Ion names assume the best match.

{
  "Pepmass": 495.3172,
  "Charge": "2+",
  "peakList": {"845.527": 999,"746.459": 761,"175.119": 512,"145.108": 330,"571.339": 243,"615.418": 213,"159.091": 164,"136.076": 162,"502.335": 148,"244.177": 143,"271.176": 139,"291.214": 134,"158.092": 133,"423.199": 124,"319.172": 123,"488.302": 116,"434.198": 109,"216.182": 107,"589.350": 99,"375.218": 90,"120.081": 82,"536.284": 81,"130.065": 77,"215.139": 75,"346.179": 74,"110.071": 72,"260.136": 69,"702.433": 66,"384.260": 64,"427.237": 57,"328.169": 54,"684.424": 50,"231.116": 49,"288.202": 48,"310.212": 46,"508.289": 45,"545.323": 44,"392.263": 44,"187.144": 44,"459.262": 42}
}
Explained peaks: {"175.12": "y1", "288.20": "y2", "502.34": "y4", "615.42": "y5", "746.46": "y6", "244.18": "b1", "375.22": "b2", "488.30": "b3", "589.35": "b4", "702.43": "b5", "158.09": "y1-NH3", "271.18": "y2-NH3", "384.26": "y3-NH3", "571.34": "b4-H2O", "684.42": "b5-H2O", "216.18": "a1", "187.14": "LT-CO internal", "215.14": "LT internal", "328.17": "MLT-H2O internal", "346.18": "MLT internal", "459.26": "MLTL internal", "145.11": "intact tag"}
Leading candidate: [iTRAQ4plex]-VMLTLLR
Match probability: 99%
Also possible: -
Modifications: an iTRAQ 4-plex tag on the N-terminus
Chemical formula: C42[13C]3H84N11[15N]O10S
Calculated monoisotopic mass: 988.6225 Da
Intensity explained: 59%
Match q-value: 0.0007
Organism: Mus musculus
Residues the ladder does not order: none

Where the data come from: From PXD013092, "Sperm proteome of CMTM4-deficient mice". The material is from Mus musculus. Conditions of this sample: material: sperm; itraq mix: Cmtm4 knockout and wild type. Digest: trypsin. Data were collected on Q Exactive.